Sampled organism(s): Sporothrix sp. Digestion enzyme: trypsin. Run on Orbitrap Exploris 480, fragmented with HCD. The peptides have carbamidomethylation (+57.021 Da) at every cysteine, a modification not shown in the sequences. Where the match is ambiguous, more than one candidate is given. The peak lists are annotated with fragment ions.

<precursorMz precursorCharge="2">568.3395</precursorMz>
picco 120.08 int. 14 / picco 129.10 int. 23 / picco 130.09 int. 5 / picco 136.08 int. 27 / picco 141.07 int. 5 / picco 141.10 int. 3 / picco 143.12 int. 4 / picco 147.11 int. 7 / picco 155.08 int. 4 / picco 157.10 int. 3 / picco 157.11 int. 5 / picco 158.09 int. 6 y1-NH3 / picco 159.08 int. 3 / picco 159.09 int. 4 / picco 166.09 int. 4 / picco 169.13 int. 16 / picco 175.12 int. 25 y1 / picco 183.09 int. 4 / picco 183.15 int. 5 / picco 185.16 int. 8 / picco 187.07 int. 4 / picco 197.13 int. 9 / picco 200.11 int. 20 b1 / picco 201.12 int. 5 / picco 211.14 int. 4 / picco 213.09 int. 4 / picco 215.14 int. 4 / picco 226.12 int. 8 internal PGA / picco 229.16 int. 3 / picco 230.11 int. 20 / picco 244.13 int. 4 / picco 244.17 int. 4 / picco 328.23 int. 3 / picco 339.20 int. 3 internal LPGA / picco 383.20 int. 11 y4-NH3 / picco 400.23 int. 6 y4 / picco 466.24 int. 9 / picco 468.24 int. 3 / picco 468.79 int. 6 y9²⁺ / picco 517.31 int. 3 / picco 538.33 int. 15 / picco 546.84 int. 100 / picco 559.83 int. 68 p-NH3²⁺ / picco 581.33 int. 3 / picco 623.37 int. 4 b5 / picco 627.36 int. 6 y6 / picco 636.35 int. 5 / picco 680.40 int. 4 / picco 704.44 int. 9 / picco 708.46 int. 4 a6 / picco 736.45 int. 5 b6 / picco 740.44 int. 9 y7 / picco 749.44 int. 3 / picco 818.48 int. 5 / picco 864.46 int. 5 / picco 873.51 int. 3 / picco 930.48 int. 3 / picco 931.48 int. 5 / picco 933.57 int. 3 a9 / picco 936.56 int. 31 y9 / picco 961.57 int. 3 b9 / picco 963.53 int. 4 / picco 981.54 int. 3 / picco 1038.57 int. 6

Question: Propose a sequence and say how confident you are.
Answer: [Carbamyl]-RPVLNLPGAR
Probability correct: 85%

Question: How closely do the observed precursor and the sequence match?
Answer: m/z calculated: 568.3384. Resulting error: +2.0 ppm.

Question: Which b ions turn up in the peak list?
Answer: b1, b5, b6 and b9.